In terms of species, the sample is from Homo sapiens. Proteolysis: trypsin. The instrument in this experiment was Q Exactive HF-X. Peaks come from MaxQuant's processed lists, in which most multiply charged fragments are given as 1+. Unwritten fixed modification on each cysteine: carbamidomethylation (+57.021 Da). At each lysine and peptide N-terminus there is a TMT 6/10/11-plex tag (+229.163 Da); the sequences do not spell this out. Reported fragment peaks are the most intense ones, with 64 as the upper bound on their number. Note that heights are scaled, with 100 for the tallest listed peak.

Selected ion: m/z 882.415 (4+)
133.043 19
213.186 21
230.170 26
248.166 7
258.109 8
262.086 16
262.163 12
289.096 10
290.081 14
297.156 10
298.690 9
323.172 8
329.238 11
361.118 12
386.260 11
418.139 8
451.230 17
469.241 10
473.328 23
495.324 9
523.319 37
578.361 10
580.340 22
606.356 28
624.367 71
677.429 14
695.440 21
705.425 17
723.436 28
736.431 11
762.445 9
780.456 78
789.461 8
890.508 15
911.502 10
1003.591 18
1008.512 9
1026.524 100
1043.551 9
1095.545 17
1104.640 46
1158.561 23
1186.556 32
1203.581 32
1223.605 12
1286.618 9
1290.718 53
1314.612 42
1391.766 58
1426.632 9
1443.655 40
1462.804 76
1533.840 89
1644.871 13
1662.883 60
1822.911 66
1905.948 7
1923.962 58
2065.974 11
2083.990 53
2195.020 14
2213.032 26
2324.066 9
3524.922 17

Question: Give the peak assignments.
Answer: 473.328 = y(2) +PK; 789.461 = y(4) +CR; 890.508 = y(5) +T; 1003.591 = y(6) +L; 1104.640 = y(7) +T; 1290.718 = y(8) +W; 1391.766 = y(9) +T; 1462.804 = y(10) +A; 1533.840 = y(11) +A; 1662.883 = y(12) +E; 1822.911 = y(13) +C; 1923.962 = y(14) +T; 2083.990 = y(15) +C; 2213.032 = y(16) +E; 329.238 = b(1) +V; 386.260 = b(2) +G; 523.319 = b(3) +H; 262.163 = b(3)^2+; 624.367 = b(4) +T; 723.436 = b(5) +V; 780.456 = b(6) +G; 911.502 = b(7) +M; 1026.524 = b(8) +D; 1186.556 = b(9) +C; 1314.612 = b(10) +Q; 1443.655 = b(11) +E; 1644.871 = y(12)-18; 1905.948 = y(14)-18; 2065.974 = y(15)-18; 2195.020 = y(16)-18; 2324.066 = y(17)-17; 606.356 = b(4)-18; 705.425 = b(5)-18; 762.445 = b(6)-18; 1008.512 = b(8)-18; 1426.632 = b(11)-17; 495.324 = a(3); 695.440 = a(5); 1158.561 = a(9); 1286.618 = a(10); 258.109 = internal QE; 262.086 = internal CT; 289.096 = internal CQ; 290.081 = internal EC; 361.118 = internal CEA; 418.139 = internal CQE; 133.043 = imm C(cam); 230.170 = whole tag

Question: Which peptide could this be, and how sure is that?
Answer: VGHTVGMDCQECTCEAATWTLTCRPK
Confidence in the match: 0.99

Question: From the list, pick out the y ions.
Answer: y2, y4, y5, y6, y7, y8, y9, y10, y11, y12, y13, y14, y15 and y16.

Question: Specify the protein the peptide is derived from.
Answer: Mucin-5AC (MUC5AC, P98088), residues 5288 to 5313.

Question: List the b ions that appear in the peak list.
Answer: b1, b2, b3, b4, b5, b6, b7, b8, b9, b10 and b11.